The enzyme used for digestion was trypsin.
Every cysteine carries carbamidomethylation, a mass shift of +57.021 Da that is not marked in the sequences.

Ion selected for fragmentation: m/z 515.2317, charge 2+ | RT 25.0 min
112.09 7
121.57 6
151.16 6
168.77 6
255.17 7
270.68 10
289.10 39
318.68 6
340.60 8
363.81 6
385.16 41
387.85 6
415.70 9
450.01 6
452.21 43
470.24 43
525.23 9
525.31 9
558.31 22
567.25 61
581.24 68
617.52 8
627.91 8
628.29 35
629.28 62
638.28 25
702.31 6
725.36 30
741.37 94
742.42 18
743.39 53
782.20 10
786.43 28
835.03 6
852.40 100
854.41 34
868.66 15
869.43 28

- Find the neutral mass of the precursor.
  A neutral mass of 1028.449 Da follows from (m/z − 1.00728) × 2.

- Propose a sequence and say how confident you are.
  CQIIY(+79.97)PR
Certainty: 99%

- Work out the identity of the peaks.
  immonium R-17 112.09
b2 289.10
int. IIY(+79.97)P 567.25
y4 628.29
y5 741.37
y6-17 852.40
y6 869.43

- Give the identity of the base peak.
  m/z 852.40, ion y6-17, the last 6 residues (QIIYPR), charge 1+ after loss of ammonia.

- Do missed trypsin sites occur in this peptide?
  None were missed.